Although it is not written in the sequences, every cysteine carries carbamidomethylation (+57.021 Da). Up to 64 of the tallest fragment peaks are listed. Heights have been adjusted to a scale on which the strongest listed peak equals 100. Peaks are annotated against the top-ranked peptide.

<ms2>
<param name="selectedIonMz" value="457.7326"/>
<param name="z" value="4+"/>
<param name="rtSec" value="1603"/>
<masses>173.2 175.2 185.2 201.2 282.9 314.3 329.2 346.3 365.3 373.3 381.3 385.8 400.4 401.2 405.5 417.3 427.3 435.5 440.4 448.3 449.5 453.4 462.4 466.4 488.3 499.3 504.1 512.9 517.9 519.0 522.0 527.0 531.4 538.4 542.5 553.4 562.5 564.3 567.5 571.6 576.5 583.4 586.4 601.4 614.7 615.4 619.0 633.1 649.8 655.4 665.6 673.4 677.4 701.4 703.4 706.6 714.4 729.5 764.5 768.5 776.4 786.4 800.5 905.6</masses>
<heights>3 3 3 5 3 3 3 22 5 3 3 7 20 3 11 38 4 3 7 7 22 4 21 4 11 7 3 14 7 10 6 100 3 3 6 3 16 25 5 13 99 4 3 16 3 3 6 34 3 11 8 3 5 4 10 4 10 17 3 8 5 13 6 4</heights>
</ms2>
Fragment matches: 527.0: b10++, 576.5: b11++, 417.3: y4, 633.1: b12++, 564.3: y5, 346.3: y3, 462.4: b9++, 512.9: y9-H2O++, 786.4: b8, 665.6: y12++, 499.3: b5, 522.0: y9++, 677.4: y6, 776.4: y7, 583.4: b6-NH3, 905.6: y8, 586.4: y10++, 175.2: y1
Match: RAGDVTGEHEVLFAGNR (prob. 0.99)
Mods: none; Elemental formula: C77H122N26O26; Precursor mass error: -0.6 ppm; Intensity explained: 57%; Bond coverage: 10 of 16; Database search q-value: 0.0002; Observed mass: 1826.901 Da

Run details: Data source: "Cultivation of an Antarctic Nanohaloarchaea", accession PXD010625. Recorded for this sample: run type: fraction series; organism: Candidatus Nanohaloarchaeum antarcticus with Halorubrum lacusprofundi (enrichment co-culture); material: cells (whole cell protein extract); extract: SDS-PAGE gel slice, in-gel trypsin digest; fraction: gel slice below 52 kDa. Digest: trypsin. These spectra were measured on Orbitrap Fusion Lumos. Fragment tolerance: 0.5 m/z.